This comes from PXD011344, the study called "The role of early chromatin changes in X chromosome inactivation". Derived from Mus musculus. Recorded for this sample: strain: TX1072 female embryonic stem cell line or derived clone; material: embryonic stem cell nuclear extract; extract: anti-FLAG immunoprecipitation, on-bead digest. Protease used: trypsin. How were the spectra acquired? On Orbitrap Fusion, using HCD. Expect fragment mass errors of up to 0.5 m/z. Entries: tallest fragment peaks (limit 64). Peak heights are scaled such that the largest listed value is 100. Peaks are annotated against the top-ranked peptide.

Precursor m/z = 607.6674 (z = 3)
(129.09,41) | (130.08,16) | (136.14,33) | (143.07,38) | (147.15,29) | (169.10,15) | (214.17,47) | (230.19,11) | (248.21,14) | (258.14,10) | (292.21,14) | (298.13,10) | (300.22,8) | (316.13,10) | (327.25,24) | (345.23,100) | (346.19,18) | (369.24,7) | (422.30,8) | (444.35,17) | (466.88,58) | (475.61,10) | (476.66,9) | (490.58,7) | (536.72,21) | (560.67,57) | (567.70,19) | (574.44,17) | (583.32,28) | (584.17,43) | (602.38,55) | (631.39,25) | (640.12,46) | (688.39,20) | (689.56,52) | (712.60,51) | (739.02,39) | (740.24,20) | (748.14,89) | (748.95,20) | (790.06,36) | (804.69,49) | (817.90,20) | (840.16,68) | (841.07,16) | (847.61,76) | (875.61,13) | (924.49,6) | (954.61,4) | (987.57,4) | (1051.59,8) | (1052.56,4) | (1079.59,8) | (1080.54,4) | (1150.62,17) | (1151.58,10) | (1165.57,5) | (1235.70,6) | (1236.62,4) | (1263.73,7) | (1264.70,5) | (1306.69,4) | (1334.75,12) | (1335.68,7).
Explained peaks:
y1-18 129.09
b2 143.07
y1 147.15
b3 214.17
y2-18 230.19
y2 248.21
b4 327.25
y3 345.23
y4 444.35
b9^2+ or y12^3+ 475.61
y14^3+ 536.72
y15^3+ 560.67
b11-18^2+ 574.44
b11^2+ 583.32
y16^3+ 584.17
b12^2+ 640.12
b13^2+ 689.56
y12^2+ 712.60
b14^2+ 739.02
y13^2+ 748.14
y14^2+ 804.69
y15^2+ 840.16
y16^2+ 875.61
b11 1165.57
Proposed sequence: AAALAHREEESLVVPTK (99%)
Theoretical neutral mass: 1819.9792 Da
Mass error: +0.6 ppm
Intensity explained: 59%
Measured neutral mass: 1819.980 Da